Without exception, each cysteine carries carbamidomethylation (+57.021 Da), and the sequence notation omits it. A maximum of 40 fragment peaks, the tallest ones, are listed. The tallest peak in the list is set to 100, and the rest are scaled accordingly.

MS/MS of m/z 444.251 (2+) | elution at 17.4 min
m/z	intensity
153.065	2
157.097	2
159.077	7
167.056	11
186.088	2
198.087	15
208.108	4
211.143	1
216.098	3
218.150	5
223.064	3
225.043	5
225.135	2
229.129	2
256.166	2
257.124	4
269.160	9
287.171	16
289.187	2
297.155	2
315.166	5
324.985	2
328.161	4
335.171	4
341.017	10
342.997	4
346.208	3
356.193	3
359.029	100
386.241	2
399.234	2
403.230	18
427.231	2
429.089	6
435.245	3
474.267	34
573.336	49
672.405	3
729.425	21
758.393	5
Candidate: GTGVVAGGAAK (confident)
Formula: C37H66N12O13
Theoretical neutral mass: 886.4872 Da
Backbone bonds with an ion: 8 of 10
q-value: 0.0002
Neutral mass: 886.487 Da
Order not fixed by the main ion series: G1-T2, A10-K11
Ions assigned: 157.10: internal GV, 159.08: b2, 186.09: internal AGG, 198.09: b3-H2O, 216.10: b3, 218.15: y2, 256.17: internal GVV, 257.12: internal AGGA, 287.17: y7²⁺, 289.19: y3, 297.16: b4-H2O, 315.17: b4, 346.21: y4, 403.23: y5, 435.25: precursor-H2O²⁺, 474.27: y6, 573.34: y7, 672.41: y8, 729.43: y9

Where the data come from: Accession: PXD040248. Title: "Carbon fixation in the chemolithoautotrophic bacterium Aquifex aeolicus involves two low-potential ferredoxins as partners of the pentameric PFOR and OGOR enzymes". Sample: Aquifex aeolicus. Conditions of this sample: strain: VF5; material: cells; medium: SME mineral medium with thiosulfate under H2/CO2; time: late exponential phase; extract: total protein extract (5% SDS), S-Trap digestion. Proteins were subjected to digestion with trypsin. These are HCD spectra acquired on Q Exactive.